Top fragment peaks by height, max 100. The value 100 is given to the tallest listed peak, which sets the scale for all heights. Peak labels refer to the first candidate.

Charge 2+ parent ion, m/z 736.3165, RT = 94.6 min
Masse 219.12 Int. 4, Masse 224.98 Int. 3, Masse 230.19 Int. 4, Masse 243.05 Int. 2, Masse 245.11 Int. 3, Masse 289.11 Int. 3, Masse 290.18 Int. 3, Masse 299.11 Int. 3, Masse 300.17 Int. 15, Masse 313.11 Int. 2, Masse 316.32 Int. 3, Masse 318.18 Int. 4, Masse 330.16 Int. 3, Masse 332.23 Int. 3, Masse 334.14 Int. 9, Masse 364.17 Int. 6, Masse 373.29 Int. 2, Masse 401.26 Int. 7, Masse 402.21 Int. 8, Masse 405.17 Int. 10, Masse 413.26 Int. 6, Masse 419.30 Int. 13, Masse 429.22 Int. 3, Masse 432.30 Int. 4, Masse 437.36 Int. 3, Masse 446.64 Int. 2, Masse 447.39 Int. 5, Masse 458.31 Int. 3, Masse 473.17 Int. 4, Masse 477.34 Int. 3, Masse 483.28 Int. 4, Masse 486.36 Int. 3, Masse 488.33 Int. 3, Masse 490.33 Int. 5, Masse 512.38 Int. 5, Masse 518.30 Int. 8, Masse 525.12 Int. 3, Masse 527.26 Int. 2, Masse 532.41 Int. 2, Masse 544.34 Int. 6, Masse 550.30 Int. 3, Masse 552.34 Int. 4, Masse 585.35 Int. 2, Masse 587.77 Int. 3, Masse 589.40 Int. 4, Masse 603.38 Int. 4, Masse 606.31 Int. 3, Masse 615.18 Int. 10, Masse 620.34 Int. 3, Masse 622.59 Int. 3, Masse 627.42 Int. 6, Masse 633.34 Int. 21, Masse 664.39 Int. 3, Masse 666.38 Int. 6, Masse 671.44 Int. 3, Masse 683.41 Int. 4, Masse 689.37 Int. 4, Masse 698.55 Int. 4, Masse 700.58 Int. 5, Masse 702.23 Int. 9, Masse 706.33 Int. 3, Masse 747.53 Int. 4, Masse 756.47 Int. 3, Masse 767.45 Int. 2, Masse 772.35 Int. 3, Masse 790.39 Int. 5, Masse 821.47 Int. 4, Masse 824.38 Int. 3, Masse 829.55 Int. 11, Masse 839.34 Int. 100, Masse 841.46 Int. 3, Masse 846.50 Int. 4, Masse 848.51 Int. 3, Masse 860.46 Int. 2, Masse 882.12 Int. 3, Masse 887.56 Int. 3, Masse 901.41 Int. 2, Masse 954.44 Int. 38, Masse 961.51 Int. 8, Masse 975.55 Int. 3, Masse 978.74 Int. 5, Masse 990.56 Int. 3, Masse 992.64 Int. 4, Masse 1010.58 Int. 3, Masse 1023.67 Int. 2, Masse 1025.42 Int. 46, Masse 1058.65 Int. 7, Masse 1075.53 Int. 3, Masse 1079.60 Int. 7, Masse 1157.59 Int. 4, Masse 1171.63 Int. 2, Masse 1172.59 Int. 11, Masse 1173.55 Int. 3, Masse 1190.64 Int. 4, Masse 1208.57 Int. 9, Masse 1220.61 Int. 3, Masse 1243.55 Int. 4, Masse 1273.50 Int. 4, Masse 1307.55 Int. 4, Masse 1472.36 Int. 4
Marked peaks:
| m/z | ion |
|---|---|
| 512.38 | y(4) |
| 627.42 | y(5) |
| 839.34 | y(7) |
| 954.44 | y(8) |
| 1025.42 | y(9) |
| 1172.59 | y(10) |
| 1243.55 | y(11) |
| 300.17 | b(3) |
| 447.39 | b(4) |
| 518.30 | b(5) |
| 633.34 | b(6) |
| 1075.53 | b(10) |
| 821.47 | y(7)-H2O |
| 429.22 | b(4)-H2O |
| 615.18 | b(6)-H2O |
| 1220.61 | b(11)-H2O |
| 1307.55 | b(12)-H2O |
| 419.30 | a(4) |
| 490.33 | a(5) |
| 1173.55 | y(10) 13C |
Putative IDs: {"LDAFADPDDDYSK": 0.99}
Elemental formula: C64H90N14O26 | Calculated mass: 1470.6151 Da | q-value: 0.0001 | Observed mass: 1470.618 Da | Order not shown by the fragments: L1-D2, P7-D8, Y11-K13

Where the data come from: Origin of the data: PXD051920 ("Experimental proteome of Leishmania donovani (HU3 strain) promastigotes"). The biological source of the sample is Leishmania donovani. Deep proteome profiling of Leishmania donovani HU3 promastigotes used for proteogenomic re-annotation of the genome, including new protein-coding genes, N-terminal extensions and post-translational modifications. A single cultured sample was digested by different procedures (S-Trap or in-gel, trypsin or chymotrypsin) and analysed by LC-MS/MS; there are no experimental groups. Sample conditions: strain: HU3; material: promastigote cells; time: mid-logarithmic growth phase; medium: RPMI with 10% fetal bovine serum and hemin. Digestion was done with trypsin. The instrument used was LTQ Orbitrap Velos. Fragment masses are of low resolution, good to about 0.5 m/z.